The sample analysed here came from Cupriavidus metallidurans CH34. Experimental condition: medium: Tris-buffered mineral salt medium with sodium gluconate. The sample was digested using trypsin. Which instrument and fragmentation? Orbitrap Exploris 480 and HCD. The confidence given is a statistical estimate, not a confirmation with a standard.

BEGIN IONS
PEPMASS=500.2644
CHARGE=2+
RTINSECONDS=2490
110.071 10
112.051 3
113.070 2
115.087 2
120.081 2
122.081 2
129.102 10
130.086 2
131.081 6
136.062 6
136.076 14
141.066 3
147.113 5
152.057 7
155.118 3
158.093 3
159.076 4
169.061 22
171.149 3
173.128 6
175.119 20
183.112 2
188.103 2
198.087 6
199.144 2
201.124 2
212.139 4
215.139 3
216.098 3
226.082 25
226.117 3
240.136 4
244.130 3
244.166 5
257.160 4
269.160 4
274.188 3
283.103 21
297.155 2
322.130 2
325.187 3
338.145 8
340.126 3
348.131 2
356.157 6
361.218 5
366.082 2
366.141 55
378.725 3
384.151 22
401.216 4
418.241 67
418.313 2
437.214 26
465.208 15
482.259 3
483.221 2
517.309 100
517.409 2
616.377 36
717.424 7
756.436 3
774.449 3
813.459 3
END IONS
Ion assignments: {"131.081": "internal GT-CO", "141.066": "a2", "158.093": "y1-NH3", "159.076": "internal GT", "169.061": "b2", "171.149": "internal VV-CO", "173.128": "internal TV-CO", "175.119": "y1", "183.112": "internal TV-H2O", "198.087": "a3", "199.144": "internal VV", "201.124": "internal TV", "216.098": "internal GGT", "226.082": "b3", "226.117": "internal VGS-H2O", "244.130": "internal VGS", "257.160": "y2-NH3", "274.188": "y2", "283.103": "b4", "356.157": "a5", "361.218": "y3", "366.141": "b5-H2O", "378.725": "y8-H2O++", "384.151": "b5", "401.216": "y4-NH3", "418.241": "y4", "465.208": "b6-H2O", "483.221": "b6", "517.309": "y5", "616.377": "y6", "717.424": "y7", "756.436": "y8-H2O", "774.449": "y8", "813.459": "y9-H2O"}
Top candidate: AN[-17.0265]GGTVVGSVR (0.75)